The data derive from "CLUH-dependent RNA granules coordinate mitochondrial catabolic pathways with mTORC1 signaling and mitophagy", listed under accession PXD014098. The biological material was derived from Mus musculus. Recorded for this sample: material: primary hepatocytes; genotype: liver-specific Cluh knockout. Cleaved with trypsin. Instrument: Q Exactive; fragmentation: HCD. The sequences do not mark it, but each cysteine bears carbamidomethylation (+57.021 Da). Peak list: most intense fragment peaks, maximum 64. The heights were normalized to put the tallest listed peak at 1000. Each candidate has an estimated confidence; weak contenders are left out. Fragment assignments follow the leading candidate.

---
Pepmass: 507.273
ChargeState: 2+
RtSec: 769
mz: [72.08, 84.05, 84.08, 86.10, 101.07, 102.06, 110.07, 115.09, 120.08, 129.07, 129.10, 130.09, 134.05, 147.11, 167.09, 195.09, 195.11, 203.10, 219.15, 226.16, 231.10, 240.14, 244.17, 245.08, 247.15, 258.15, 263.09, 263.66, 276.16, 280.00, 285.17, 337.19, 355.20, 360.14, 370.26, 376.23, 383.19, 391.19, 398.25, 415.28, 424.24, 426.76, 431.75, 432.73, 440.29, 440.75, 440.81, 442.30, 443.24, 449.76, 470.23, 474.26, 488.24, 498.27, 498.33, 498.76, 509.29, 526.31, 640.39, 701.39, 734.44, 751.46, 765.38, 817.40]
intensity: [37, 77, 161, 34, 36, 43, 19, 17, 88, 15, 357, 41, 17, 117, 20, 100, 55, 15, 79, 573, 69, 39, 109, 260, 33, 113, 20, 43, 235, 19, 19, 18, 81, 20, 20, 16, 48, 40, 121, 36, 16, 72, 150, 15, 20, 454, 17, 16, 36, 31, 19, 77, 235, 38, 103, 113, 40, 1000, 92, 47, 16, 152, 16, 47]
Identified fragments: y1 +D 134.05, y2 +E 263.09, y3 +K 391.19, y4 +P 488.24, b2 +RQ 285.17, b3 +L 398.25, b4 +Q 526.31, b4++ 263.66, b6 +PK 751.46, b6++ 376.23, b7++ +E 440.75, y2-H2O 245.08, y4-H2O 470.23, b4-NH3 509.29, b6-NH3 734.44, b7-H2O++ 431.75, a3 370.26, precursor-H2O++ 498.27, precursor-NH3++ 498.76, int PK 226.16, int KE-H2O 240.14, int KE 258.15, int PKE-H2O 337.19, int PKE 355.20, Imm-E-H2O 84.05, Imm-K-NH3 84.08, Imm-L/I 86.10, Imm-Q 101.07, Imm-E 102.06
Candidate peptides:
#1 RQLQPKED [almost certain, 99%]
PTMs: none
Monoisotopic mass: 1012.5302 Da
Matched intensity: 65%
Cleavages seen: 6 of 7
Neutral mass: 1012.531 Da